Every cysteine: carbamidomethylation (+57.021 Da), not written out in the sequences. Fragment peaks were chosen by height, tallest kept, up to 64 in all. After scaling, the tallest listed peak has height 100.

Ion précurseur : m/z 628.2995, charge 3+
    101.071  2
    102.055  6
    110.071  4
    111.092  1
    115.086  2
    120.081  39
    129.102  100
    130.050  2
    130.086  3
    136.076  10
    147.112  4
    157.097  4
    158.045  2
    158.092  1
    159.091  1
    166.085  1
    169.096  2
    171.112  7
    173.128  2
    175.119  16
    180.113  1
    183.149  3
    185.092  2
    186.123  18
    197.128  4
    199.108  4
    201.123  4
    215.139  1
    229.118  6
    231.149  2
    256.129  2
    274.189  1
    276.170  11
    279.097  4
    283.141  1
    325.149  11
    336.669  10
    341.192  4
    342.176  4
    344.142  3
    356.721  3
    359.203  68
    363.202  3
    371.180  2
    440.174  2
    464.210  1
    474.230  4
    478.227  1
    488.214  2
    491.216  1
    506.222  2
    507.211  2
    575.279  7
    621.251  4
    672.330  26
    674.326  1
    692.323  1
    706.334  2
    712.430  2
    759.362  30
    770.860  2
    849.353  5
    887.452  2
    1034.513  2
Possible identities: {"[Acetyl]-DGKYDLDFKSPTDPSR": "confident, 99%"}
Molecular formula: C82H123N21O30; Precursor error: +1.2 ppm; Explained intensity: 67%; Backbone bonds with an ion: 12 of 15; Taxon: Homo sapiens; Observed mass: 1881.877 Da; Residues whose order the peaks leave open: G2-K3, L6-D7, P14-S15
Matched peaks:
    101.071  2 "n/a"
    102.055  6 "n/a"
    110.071  4 "n/a"
    111.092  1 "n/a"
    115.086  2 "n/a"
    120.081  39 "imm. F"
    129.102  100 "n/a"
    130.050  2 "a1"
    130.086  3 "n/a"
    136.076  10 "imm. Y"
    147.112  4 "n/a"
    157.097  4 "internal-SP-CO"
    158.045  2 "b1"
    158.092  1 "y1-NH3"
    159.091  1 "n/a"
    166.085  1 "n/a"
    169.096  2 "n/a"
    171.112  7 "internal-PT-CO"
    173.128  2 "n/a"
    175.119  16 "y1"
    180.113  1 "n/a"
    183.149  3 "n/a"
    185.092  2 "internal-SP"
    186.123  18 "internal-GK"
    197.128  4 "n/a"
    199.108  4 "internal-PT"
    201.123  4 "internal-DL-CO"
    215.139  1 "n/a"
    229.118  6 "internal-DL"
    231.149  2 "n/a"
    256.129  2 "n/a"
    274.189  1 "n/a"
    276.170  11 "internal-FK"
    279.097  4 "internal-YD"
    283.141  1 "n/a"
    325.149  11 "b3-H2O"
    336.669  10 "y6++"
    341.192  4 "y3-H2O"
    342.176  4 "y3-NH3"
    344.142  3 "internal-DLD"
    356.721  3 "n/a"
    359.203  68 "y3"
    363.202  3 "internal-FKS"
    371.180  2 "y7-H2O++"
    440.174  2 "n/a"
    464.210  1 "internal-GKYD"
    474.230  4 "y4"
    478.227  1 "a4"
    488.214  2 "b4-H2O"
    491.216  1 "internal-DLDF"
    506.222  2 "b4"
    507.211  2 "internal-YDLD"
    575.279  7 "y5"
    621.251  4 "b5"
    672.330  26 "y6"
    674.326  1 "n/a"
    692.323  1 "n/a"
    706.334  2 "n/a"
    712.430  2 "n/a"
    759.362  30 "y7"
    770.860  2 "y13++"
    849.353  5 "b7"
    887.452  2 "y8"
    1034.513  2 "n/a"

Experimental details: Source organism: Homo sapiens. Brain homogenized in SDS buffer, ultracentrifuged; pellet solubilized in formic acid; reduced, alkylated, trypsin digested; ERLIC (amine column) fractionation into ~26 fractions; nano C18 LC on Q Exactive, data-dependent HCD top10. Sample conditions: run type: fraction series; material: post-mortem brain tissue; clinical group: dementia; fraction: ERLIC fraction 11. Peptides were generated by digestion with trypsin. The method of fragmentation was HCD.